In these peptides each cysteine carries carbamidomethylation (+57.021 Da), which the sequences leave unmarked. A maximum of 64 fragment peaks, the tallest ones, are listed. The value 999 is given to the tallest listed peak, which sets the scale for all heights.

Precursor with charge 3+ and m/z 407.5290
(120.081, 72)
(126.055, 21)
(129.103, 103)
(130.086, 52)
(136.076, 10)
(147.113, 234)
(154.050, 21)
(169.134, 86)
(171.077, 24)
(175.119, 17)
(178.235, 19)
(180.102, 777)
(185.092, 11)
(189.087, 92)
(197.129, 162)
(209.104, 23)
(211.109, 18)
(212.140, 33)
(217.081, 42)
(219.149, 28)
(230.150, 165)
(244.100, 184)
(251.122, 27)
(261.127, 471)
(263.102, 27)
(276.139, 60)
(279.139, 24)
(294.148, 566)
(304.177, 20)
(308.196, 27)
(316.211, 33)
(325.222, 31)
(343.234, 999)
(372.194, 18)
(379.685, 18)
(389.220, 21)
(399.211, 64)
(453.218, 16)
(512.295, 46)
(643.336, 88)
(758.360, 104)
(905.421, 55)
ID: SEVFDMLHSR
Match confidence: 90%
Lower-ranked matches: none found
Modified residues: none | Molecular formula: C52H81N15O17S | Calculated monoisotopic mass: 1219.5656 Da | Precursor error: -0.3 ppm | Bonds covered: 7 of 9 | Neutral mass: 1219.565 Da | Residues the ladder does not order: S1-E2, H8-S9
Peak identities: 120.081 = imm. F, 175.119 = y1, 189.087 = a2, 217.081 = b2, 379.685 = y6(2+), 399.211 = y3, 453.218 = y7(2+), 512.295 = y4, 643.336 = y5, 758.360 = y6, 905.421 = y7

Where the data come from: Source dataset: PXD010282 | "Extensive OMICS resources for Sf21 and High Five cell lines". The study covers Spodoptera frugiperda and Trichoplusia ni. Experimental condition: strain: High Five; material: cells; extract: tryptic peptides, high pH reversed-phase prefractionated; method: MaxQuant Andromeda peak list, HCD FTMS. Proteins were proteolysed with trypsin. Charge deconvolution was applied to those fragments whose charge was readable.